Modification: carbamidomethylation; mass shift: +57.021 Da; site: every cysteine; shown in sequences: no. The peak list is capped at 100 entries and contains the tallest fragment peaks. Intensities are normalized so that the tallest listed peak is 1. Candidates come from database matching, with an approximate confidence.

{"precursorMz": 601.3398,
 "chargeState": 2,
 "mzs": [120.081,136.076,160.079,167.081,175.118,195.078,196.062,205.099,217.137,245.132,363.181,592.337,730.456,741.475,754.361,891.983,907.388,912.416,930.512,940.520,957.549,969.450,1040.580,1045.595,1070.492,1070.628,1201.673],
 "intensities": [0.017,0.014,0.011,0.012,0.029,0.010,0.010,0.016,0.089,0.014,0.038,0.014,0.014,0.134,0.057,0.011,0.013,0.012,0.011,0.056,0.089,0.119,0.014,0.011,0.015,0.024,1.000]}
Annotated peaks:
1201.673 prec
741.475 y6
217.137 a2
957.549 y8
940.520 y8-NH3
175.118 y1
1070.628 y9
245.132 b2
592.337 prec-H2O 2+
930.512 b8
Sequence: MLTDTVLRPR
Probability correct: 99%
Chemical formula: C51H92N16O15S; Theoretical neutral mass: 1200.6649 Da; Bond coverage: 5 of 9; Order taken from the database: T3-D4, T5-R8

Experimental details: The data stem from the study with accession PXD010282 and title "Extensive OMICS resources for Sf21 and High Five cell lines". Organisms in this study: Spodoptera frugiperda and Trichoplusia ni. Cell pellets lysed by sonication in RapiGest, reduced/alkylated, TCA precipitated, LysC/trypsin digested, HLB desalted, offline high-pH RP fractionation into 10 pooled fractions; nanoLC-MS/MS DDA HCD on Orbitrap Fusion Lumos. Sample details: strain: High Five; material: cells; extract: tryptic peptides, high pH reversed-phase prefractionated; method: MaxQuant Andromeda peak list, HCD FTMS. Digestion protease: trypsin. Fragments with a clear isotope pattern were recalculated as singly charged ions.